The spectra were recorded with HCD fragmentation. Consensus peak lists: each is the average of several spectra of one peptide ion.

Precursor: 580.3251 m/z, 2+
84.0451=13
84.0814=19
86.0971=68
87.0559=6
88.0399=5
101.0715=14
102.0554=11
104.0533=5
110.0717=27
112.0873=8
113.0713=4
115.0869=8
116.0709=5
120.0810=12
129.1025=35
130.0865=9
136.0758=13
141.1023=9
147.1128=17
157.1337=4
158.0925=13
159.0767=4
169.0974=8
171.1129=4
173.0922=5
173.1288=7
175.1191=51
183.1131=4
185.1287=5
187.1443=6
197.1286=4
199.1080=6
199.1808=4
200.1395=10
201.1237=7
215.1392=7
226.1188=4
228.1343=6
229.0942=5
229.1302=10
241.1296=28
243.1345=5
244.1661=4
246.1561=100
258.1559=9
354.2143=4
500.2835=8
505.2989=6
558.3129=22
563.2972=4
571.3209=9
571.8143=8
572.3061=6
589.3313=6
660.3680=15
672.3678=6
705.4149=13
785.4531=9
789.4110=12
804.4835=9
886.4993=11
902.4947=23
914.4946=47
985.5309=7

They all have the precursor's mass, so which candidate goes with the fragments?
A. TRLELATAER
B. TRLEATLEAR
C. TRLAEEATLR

Option B.

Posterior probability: 99%
Marked peaks:
Imm-E-H2O: 84.0451
Imm-L/I: 86.0971
Imm-E: 102.0554
Imm-R-NH3: 112.0873
y_1-NH3: 158.0925
int(AT): 173.0922
y_1: 175.1191
int(TL-CO): 187.1443
int(TL-H2O): 197.1286
int(TL): 215.1392
y_2-NH3: 229.1302
b_2-NH3: 241.1296
int(LE): 243.1345
y_2: 246.1561
b_2: 258.1559
b_3-NH3: 354.2143
b_4: 500.2835
b_5: 571.3209
parent-NH3++: 571.8143
y_5-NH3: 572.3061
y_5: 589.3313
y_6: 660.3680
b_6: 672.3678
b_7: 785.4531
y_7: 789.4110
a_8: 886.4993
y_8: 902.4947
b_8: 914.4946
b_9: 985.5309